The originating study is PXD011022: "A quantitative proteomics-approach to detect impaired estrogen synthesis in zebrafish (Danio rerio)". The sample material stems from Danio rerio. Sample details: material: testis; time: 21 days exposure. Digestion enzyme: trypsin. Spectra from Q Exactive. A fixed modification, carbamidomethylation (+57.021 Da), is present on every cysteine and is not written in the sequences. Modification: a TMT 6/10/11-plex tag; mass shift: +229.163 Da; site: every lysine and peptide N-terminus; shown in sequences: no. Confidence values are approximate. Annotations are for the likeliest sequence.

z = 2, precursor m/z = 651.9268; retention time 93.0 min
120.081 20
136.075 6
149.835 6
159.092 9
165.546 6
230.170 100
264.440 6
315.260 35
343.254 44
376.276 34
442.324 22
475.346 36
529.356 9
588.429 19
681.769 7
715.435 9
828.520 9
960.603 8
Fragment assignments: 376.276 y1, 475.346 y2, 588.429 y3, 960.603 y6, 343.254 b1, 442.324 b2, 529.356 b3, 715.435 b4, 828.520 b5, 315.260 a1, 159.092 imm(W), 230.170 tag ion
Proposed peptide: IVSWLVK - 0.99
Molecular formula: C58[13C]8H109N11[15N]2O13 | Monoisotopic mass: 1301.8477 Da | Backbone bonds with an ion: 6 of 6 | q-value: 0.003